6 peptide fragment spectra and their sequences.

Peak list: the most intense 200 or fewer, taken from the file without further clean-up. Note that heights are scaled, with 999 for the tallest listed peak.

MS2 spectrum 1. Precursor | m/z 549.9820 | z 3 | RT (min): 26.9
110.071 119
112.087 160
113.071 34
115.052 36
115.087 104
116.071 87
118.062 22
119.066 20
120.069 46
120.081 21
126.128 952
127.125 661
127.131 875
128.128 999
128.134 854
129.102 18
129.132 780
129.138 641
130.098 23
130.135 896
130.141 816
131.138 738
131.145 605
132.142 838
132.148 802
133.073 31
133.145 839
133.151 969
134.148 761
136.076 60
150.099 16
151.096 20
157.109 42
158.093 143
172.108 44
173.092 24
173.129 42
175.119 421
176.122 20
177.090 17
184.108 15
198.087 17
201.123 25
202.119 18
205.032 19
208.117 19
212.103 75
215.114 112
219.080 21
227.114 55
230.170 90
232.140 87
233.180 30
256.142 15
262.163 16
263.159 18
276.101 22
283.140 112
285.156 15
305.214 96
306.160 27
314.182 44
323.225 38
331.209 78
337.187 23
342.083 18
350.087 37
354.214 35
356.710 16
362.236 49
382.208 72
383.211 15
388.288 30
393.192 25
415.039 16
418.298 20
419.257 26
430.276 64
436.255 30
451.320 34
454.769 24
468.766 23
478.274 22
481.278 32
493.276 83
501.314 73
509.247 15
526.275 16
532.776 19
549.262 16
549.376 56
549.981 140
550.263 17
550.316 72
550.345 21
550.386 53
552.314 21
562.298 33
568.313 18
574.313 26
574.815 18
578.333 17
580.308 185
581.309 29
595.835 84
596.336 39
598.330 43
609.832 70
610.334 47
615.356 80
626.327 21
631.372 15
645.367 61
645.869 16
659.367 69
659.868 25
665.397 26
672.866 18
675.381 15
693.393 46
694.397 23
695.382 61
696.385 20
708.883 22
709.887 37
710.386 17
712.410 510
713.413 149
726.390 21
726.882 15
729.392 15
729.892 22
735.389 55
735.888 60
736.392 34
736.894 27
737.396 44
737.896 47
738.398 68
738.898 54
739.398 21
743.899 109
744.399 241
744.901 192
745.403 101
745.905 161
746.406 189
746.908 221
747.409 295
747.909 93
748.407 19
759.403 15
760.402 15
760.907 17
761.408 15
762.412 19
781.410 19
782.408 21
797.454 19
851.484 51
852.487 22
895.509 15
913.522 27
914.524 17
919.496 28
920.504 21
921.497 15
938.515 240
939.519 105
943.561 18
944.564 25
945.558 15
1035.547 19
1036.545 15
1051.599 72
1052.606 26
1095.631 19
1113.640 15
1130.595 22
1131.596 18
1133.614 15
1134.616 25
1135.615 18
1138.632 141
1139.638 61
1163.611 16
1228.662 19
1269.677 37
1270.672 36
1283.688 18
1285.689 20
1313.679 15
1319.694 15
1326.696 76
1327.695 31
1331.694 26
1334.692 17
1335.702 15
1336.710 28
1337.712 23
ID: [TMTpro]-GMSISRPNAVVGR 0.99
Chemical formula: C63[13C]7H123N21[15N]2O20S
Monoisotopic mass: 1646.9211 Da
Share of listed intensity explained: 79%
Fragment matches:
128.128 → tag reporter
133.151 → tag reporter
126.128 → tag reporter
130.135 → tag reporter
127.131 → tag reporter
128.134 → tag reporter
133.145 → tag reporter
132.142 → tag reporter
130.141 → tag reporter
132.148 → tag reporter
129.132 → tag reporter
134.148 → tag reporter
131.138 → tag reporter
127.125 → tag reporter
129.138 → tag reporter
131.145 → tag reporter
712.410 → y_7
175.119 → y_1
938.515 → y_9-NH3
580.308 → b_3
112.087 → immonium R-NH3
713.413 → y_7 isotope
158.093 → y_1-NH3
1138.632 → y_11-NH3
549.981 → parent³⁺
215.114 → y_2-NH3
283.140 → PNA internal
939.519 → y_9-NH3 isotope
305.214 → whole tag
232.140 → y_2
493.276 → b_2
615.356 → y_6
331.209 → y_3
212.103 → PN internal
501.314 → y_5
1051.599 → y_10-NH3
382.208 → PNAV internal
550.316 → parent³⁺ isotope
609.832 → b_9²⁺
659.367 → b_10²⁺
430.276 → y_4
1139.638 → y_11-NH3 isotope
695.382 → y_7-NH3
851.484 → y_8-NH3
362.236 → b_1
610.334 → b_9²⁺ isotope
693.393 → b_4
314.182 → y_3-NH3
598.330 → y_6-NH3
173.129 → SI-CO internal
157.109 → y_1-H2O
1269.677 → y_12-NH3
1270.672 → y_12-NH3 isotope
562.298 → b_3-H2O
481.278 → PNAVV internal
581.309 → b_3 isotope
919.496 → b_6-NH3
665.397 → a_4
1052.606 → y_10-NH3 isotope
574.313 → b_8²⁺
659.868 → b_10²⁺ isotope
201.123 → SI internal
468.766 → b_6²⁺
694.397 → b_4 isotope
1130.595 → b_8-NH3
852.487 → y_8-NH3 isotope
478.274 → y_9²⁺
920.504 → b_6-NH3 isotope
219.080 → MS internal
552.314 → a_3
176.122 → y_1 isotope
696.385 → y_7-NH3 isotope
762.412 → b_5-H2O
574.815 → b_8²⁺ isotope
1131.596 → b_8-NH3 isotope
578.333 → y_11²⁺
356.710 → y_7²⁺
383.211 → PNAV internal isotope
184.108 → PN-CO internal
675.381 → b_4-H2O
285.156 → NAV internal

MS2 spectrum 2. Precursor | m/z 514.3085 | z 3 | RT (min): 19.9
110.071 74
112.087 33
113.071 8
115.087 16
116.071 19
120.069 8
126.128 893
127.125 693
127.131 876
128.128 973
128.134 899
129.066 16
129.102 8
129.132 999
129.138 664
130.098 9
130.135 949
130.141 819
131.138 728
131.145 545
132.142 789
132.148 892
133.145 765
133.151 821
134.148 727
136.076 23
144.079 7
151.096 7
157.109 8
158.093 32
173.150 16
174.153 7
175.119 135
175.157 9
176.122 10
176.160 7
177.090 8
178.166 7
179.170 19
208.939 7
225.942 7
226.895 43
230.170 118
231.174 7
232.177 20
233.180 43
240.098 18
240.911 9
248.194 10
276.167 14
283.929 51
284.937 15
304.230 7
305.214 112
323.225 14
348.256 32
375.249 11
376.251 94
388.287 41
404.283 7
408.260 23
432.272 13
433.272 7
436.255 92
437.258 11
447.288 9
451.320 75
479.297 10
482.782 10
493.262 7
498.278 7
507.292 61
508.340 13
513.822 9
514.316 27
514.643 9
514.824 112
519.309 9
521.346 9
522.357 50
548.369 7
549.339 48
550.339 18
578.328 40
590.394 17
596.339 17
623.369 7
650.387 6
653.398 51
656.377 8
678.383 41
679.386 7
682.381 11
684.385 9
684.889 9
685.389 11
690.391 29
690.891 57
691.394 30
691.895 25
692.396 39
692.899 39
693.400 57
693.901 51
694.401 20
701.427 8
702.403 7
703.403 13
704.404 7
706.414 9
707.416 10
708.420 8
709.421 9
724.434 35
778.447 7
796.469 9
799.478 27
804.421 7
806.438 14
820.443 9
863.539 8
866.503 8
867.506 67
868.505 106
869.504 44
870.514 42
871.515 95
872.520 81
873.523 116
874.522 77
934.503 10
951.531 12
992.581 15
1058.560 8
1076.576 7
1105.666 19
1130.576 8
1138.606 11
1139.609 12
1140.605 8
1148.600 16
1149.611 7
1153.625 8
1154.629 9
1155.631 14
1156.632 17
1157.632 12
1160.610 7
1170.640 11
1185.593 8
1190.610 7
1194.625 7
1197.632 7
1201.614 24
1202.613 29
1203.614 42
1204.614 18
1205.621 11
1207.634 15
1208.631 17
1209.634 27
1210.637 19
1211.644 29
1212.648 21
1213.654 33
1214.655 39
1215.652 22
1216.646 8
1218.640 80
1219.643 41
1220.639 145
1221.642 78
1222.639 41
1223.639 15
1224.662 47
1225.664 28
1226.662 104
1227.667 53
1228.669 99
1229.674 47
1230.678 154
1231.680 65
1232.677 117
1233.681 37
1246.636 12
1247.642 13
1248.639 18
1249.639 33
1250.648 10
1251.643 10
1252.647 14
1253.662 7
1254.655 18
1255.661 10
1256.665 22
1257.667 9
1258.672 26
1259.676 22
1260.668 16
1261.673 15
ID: [TMTpro]-MIEQQK[TMTpro]R 0.90
Chemical formula: C54[13C]14H119N15[15N]4O18S
Monoisotopic mass: 1539.9052 Da
Share of listed intensity explained: 75%
Fragment matches:
129.132 → tag reporter
128.128 → tag reporter
130.135 → tag reporter
128.134 → tag reporter
126.128 → tag reporter
132.148 → tag reporter
127.131 → tag reporter
133.151 → tag reporter
130.141 → tag reporter
132.142 → tag reporter
133.145 → tag reporter
131.138 → tag reporter
134.148 → tag reporter
127.125 → tag reporter
129.138 → tag reporter
131.145 → tag reporter
175.119 → y_1
305.214 → whole tag
436.255 → b_1
549.339 → b_2
678.383 → b_3
112.087 → immonium R-NH3
158.093 → y_1-NH3
408.260 → a_1
1105.666 → y_6
550.339 → b_2 isotope
590.394 → y_2-NH3
992.581 → y_5
806.438 → b_4
432.272 → y_4²⁺
437.258 → b_1 isotope
934.503 → b_5
176.122 → y_1 isotope
521.346 → a_2
157.109 → y_1-H2O
863.539 → y_4
778.447 → a_4
679.386 → b_3 isotope
650.387 → a_3

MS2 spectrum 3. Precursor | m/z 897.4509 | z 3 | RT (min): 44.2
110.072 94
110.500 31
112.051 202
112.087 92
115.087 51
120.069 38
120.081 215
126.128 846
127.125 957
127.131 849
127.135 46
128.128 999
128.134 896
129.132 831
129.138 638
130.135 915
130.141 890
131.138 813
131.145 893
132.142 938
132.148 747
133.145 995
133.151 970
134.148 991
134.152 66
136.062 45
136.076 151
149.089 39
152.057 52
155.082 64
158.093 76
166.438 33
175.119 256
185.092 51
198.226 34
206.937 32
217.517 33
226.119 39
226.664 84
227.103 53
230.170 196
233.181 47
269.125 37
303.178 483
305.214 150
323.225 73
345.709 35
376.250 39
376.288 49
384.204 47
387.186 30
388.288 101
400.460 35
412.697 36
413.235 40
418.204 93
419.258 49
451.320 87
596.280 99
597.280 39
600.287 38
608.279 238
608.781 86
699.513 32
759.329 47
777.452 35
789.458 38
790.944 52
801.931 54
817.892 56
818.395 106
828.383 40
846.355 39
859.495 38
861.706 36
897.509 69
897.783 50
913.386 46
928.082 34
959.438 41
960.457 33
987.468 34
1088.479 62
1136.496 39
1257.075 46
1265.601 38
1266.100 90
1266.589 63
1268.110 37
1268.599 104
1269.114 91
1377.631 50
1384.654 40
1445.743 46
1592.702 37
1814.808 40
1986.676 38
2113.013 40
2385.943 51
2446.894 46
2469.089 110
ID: [TMTpro]-VGAGAGAAPFREVDEISPEDDQR 0.90
Chemical formula: C108[13C]7H181N31[15N]2O41
Monoisotopic mass: 2689.3268 Da
Share of listed intensity explained: 80%
Fragment matches:
128.128 → tag reporter
133.145 → tag reporter
134.148 → tag reporter
133.151 → tag reporter
127.125 → tag reporter
132.142 → tag reporter
130.135 → tag reporter
128.134 → tag reporter
131.145 → tag reporter
130.141 → tag reporter
127.131 → tag reporter
126.128 → tag reporter
129.132 → tag reporter
131.138 → tag reporter
132.148 → tag reporter
129.138 → tag reporter
303.178 → y_2
175.119 → y_1
120.081 → immonium F
305.214 → whole tag
418.204 → y_3
112.087 → immonium R-NH3
158.093 → y_1-NH3
134.152 → tag reporter
1088.479 → y_9
801.931 → b_14²⁺
376.288 → a_1
759.329 → y_6
127.135 → tag reporter
959.438 → y_8
1814.808 → y_15-NH3
846.355 → y_7
859.495 → b_8
987.468 → y_17²⁺

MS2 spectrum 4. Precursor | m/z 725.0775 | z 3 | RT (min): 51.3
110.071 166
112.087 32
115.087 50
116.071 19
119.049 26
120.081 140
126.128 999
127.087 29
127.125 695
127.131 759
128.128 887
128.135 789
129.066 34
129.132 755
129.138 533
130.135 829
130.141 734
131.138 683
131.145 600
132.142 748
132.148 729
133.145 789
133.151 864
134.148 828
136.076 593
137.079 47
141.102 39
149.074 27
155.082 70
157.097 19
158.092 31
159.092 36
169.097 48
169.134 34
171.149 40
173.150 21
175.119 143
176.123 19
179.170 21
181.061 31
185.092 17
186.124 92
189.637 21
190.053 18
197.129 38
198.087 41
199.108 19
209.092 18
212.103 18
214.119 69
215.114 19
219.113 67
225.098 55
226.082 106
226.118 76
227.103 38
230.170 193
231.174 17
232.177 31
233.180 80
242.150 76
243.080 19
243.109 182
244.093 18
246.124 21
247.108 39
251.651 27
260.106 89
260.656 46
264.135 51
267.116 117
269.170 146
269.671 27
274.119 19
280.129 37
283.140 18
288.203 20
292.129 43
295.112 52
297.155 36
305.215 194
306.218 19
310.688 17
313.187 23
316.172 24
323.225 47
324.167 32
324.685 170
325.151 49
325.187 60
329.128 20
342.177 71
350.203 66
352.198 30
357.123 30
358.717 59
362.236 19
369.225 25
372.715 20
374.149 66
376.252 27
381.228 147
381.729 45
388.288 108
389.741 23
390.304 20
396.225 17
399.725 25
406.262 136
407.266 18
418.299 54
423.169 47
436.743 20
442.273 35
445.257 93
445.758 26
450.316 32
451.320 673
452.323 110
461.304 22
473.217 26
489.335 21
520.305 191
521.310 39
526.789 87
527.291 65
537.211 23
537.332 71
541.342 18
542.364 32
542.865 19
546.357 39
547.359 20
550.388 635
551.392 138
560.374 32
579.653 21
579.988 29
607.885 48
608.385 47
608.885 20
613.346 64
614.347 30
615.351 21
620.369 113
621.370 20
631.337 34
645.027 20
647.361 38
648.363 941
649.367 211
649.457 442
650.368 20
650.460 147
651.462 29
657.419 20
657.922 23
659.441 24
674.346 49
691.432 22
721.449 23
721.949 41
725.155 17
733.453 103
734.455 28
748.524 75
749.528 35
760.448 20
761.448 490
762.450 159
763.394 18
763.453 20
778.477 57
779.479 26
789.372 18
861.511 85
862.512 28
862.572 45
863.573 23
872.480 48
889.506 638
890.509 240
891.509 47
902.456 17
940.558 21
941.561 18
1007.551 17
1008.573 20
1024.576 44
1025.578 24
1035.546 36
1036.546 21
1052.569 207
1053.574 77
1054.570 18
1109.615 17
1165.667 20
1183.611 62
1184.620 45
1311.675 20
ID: [TMTpro]-TNQLQYMQNVVVK[TMTpro] 0.99
Chemical formula: C84[13C]14H163N21[15N]4O27S
Monoisotopic mass: 2172.2222 Da
Share of listed intensity explained: 81%
Fragment matches:
126.128 → tag reporter
648.363 → b_3
128.128 → tag reporter
133.151 → tag reporter
130.135 → tag reporter
134.148 → tag reporter
128.135 → tag reporter
133.145 → tag reporter
127.131 → tag reporter
129.132 → tag reporter
132.142 → tag reporter
130.141 → tag reporter
132.148 → tag reporter
127.125 → tag reporter
131.138 → tag reporter
451.320 → y_1
889.506 → b_5
550.388 → y_2
131.145 → tag reporter
136.076 → immonium Y
129.138 → tag reporter
761.448 → b_4
649.457 → y_3
890.509 → b_5 isotope
649.367 → b_3 isotope
1052.569 → b_6
305.215 → whole tag
520.305 → b_2
243.109 → NQ internal
762.450 → b_4 isotope
650.460 → y_3 isotope
551.392 → y_2 isotope
406.262 → b_1
267.116 → YM-CO internal
620.369 → a_3
452.323 → y_1 isotope
733.453 → a_4
186.124 → NV-CO internal
260.106 → MQ internal
861.511 → a_5
1053.574 → b_6 isotope
242.150 → QL internal
748.524 → y_4
342.177 → QNV internal
214.119 → NV internal
374.149 → MQN internal
1183.611 → b_7
295.112 → YM internal
264.135 → QY-CO internal
872.480 → b_5-NH3
137.079 → immonium Y isotope
891.509 → b_5 2nd isotope
423.169 → QYM internal
1184.620 → b_7 isotope
862.572 → y_5
1024.576 → a_6
292.129 → QY internal
521.310 → b_2 isotope
1035.546 → b_6-NH3
749.528 → y_4 isotope
631.337 → b_3-NH3
651.462 → y_3 2nd isotope
862.512 → a_5 isotope
734.455 → a_4 isotope
473.217 → MQNV internal
1025.578 → a_6 isotope
863.573 → y_5 isotope
313.187 → NVV internal
537.211 → YMQN internal
1036.546 → b_6-NH3 isotope
621.370 → a_3 isotope
650.368 → b_3 2nd isotope
763.453 → b_4 2nd isotope
1311.675 → b_8
306.218 → whole tag isotope
215.114 → NQ-CO internal
1054.570 → b_6 2nd isotope
407.266 → b_1 isotope

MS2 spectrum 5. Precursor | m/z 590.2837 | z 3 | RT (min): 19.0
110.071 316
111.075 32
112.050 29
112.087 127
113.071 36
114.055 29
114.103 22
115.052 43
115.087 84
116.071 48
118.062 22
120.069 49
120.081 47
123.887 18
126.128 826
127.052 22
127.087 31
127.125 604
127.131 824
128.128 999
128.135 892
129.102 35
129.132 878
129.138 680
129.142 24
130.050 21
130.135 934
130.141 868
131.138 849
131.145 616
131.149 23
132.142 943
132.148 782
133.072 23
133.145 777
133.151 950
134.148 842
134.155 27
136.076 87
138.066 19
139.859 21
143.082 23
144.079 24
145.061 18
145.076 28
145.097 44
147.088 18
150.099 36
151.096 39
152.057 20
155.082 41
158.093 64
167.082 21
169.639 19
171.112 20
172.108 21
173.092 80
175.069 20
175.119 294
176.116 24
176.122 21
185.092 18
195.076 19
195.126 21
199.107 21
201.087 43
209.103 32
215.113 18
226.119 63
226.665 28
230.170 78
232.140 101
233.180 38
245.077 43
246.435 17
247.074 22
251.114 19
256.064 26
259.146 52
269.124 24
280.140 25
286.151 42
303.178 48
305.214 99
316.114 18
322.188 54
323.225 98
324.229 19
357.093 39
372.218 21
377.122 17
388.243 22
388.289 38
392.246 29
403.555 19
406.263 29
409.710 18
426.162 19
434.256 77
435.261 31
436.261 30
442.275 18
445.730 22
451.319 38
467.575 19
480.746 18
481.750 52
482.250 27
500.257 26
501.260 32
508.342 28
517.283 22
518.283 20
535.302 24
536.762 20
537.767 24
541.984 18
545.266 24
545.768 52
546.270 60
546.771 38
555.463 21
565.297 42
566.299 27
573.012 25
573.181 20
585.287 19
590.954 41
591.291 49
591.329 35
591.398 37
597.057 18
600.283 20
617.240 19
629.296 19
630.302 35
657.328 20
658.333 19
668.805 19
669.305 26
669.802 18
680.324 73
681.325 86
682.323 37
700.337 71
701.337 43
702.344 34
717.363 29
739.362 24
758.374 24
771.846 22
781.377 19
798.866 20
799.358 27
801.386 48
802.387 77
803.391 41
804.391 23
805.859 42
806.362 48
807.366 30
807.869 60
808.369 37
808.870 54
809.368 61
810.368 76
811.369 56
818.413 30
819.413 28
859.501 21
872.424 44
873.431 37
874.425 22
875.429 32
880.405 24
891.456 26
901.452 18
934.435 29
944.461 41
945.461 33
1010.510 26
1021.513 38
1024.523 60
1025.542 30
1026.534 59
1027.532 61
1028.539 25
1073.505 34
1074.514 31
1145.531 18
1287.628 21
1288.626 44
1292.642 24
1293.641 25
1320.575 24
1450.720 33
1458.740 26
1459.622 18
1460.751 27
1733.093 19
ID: [TMTpro]-EMDEAATAEERGR 0.99
Chemical formula: C64[13C]7H118N20[15N]2O28S
Monoisotopic mass: 1767.8382 Da
Share of listed intensity explained: 75%
Fragment matches:
128.128 → tag reporter
133.151 → tag reporter
132.142 → tag reporter
130.135 → tag reporter
128.135 → tag reporter
129.132 → tag reporter
130.141 → tag reporter
131.138 → tag reporter
134.148 → tag reporter
126.128 → tag reporter
127.131 → tag reporter
132.148 → tag reporter
133.145 → tag reporter
129.138 → tag reporter
131.145 → tag reporter
127.125 → tag reporter
175.119 → y_1
112.087 → immonium R-NH3
232.140 → y_2
305.214 → whole tag
434.256 → b_1
680.324 → b_3
700.337 → y_6-NH3
158.093 → y_1-NH3
809.368 → b_4
259.146 → y_4²⁺
801.386 → y_7-NH3
872.424 → y_8-NH3
701.337 → y_6-NH3 isotope
565.297 → b_2
873.431 → y_8-NH3 isotope
702.344 → y_6-NH3 2nd isotope
435.261 → b_1 isotope
818.413 → y_7
717.363 → y_6
406.263 → a_1
819.413 → y_7 isotope
566.299 → b_2 isotope
134.155 → tag reporter
500.257 → y_4-NH3
545.266 → y_10²⁺
880.405 → b_5
129.142 → tag reporter
131.149 → tag reporter
517.283 → y_4
388.243 → y_3
176.122 → y_1 isotope
629.296 → y_5-NH3
781.377 → a_4
316.114 → DEA internal
409.710 → y_7²⁺
480.746 → y_9²⁺
215.113 → y_2-NH3

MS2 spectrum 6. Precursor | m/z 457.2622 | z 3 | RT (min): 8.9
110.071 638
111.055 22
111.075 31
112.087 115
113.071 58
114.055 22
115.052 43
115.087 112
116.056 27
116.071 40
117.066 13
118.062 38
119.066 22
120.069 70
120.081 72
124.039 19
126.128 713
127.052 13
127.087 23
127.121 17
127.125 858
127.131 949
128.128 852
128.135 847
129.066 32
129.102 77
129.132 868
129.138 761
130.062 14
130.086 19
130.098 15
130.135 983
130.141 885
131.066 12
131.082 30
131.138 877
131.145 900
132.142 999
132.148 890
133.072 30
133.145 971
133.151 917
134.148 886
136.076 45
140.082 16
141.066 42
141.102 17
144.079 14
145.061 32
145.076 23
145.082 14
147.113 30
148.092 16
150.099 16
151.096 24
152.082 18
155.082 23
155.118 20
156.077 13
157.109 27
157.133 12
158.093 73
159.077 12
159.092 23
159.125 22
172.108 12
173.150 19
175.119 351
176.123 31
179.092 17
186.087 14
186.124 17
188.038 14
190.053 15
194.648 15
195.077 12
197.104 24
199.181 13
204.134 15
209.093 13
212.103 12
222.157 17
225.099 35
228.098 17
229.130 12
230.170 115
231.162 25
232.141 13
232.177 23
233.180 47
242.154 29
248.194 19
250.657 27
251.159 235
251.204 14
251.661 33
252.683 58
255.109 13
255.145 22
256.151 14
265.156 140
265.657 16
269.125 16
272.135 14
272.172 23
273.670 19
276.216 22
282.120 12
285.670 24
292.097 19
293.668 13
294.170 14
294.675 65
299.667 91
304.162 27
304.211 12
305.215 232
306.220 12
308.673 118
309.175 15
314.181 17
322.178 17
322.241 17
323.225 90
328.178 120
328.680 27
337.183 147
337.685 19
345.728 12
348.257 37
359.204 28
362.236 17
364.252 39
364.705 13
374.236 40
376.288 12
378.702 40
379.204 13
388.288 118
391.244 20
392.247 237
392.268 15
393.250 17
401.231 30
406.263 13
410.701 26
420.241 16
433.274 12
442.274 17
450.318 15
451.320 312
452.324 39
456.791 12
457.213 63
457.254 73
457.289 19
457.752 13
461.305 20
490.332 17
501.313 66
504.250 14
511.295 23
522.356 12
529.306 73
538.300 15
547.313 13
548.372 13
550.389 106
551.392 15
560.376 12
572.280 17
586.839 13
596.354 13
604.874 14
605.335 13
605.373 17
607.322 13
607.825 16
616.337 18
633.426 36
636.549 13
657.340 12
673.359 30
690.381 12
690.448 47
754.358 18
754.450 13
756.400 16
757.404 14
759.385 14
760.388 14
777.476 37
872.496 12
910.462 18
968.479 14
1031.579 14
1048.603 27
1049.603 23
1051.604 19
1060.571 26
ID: [TMTpro]-SHSGM[Oxidation]VK[TMTpro] 0.99
Chemical formula: C46[13C]14H102N12[15N]4O17S
Monoisotopic mass: 1368.7681 Da
Share of listed intensity explained: 80%
Fragment matches:
132.142 → tag reporter
130.135 → tag reporter
133.145 → tag reporter
127.131 → tag reporter
133.151 → tag reporter
131.145 → tag reporter
132.148 → tag reporter
134.148 → tag reporter
130.141 → tag reporter
131.138 → tag reporter
129.132 → tag reporter
127.125 → tag reporter
128.128 → tag reporter
128.135 → tag reporter
129.138 → tag reporter
126.128 → tag reporter
110.071 → immonium H
451.320 → y_1
392.247 → b_1
305.215 → whole tag
337.183 → b_4²⁺
265.156 → b_2²⁺
328.178 → b_4-H2O²⁺
308.673 → b_3²⁺
550.389 → y_2
299.667 → b_3-H2O²⁺
529.306 → b_2
501.313 → a_2
690.448 → y_4-CH4SO
452.324 → y_1 isotope
364.252 → a_1
777.476 → y_5-CH4SO
633.426 → y_3-CH4SO
111.075 → immonium H isotope
673.359 → b_4
328.680 → b_4-H2O²⁺ isotope
410.701 → b_5²⁺
511.295 → b_2-H2O
292.097 → SGM[Oxidation] internal
337.685 → b_4²⁺ isotope
616.337 → b_3
127.121 → tag reporter
393.250 → b_1 isotope
756.400 → b_5-CH4SO
265.657 → b_2²⁺ isotope
551.392 → y_2 isotope
309.175 → b_3²⁺ isotope
757.404 → b_5-CH4SO isotope
754.450 → y_4
282.120 → HSG internal
306.220 → whole tag isotope

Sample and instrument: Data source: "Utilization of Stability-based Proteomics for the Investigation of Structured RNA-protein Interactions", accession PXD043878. Sample: Homo sapiens. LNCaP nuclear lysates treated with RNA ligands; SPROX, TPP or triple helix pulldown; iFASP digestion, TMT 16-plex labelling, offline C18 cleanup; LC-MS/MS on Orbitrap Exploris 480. Conditions of this sample: strain: LNCaP; material: nuclear lysate. The peptides come from proteins digested with trypsin. For these measurements the instrument was Orbitrap Exploris 480 and fragmentation was done by HCD.